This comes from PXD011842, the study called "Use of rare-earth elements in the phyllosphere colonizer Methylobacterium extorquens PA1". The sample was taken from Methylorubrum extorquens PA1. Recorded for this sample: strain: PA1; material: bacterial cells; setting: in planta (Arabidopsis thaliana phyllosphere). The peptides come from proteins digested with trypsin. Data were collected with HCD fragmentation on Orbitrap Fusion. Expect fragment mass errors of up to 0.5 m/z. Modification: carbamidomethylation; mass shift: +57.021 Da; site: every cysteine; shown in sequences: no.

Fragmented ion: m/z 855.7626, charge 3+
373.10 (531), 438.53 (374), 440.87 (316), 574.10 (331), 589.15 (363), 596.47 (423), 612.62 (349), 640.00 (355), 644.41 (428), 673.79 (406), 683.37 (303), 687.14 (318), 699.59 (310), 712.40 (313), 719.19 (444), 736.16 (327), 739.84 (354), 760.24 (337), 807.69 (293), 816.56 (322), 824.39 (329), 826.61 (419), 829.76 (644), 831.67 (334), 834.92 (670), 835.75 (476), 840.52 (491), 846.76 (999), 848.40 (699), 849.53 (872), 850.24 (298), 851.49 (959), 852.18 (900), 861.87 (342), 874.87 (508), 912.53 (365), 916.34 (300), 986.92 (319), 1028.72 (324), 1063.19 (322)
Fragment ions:
y3 373.10
y12^2 712.40
precursor-H2O^3 850.24
b16^2 807.69
Rank 1: LVVYGIDDPAVAGIACWYTQPEK 60%
Measured neutral mass: 2564.266 Da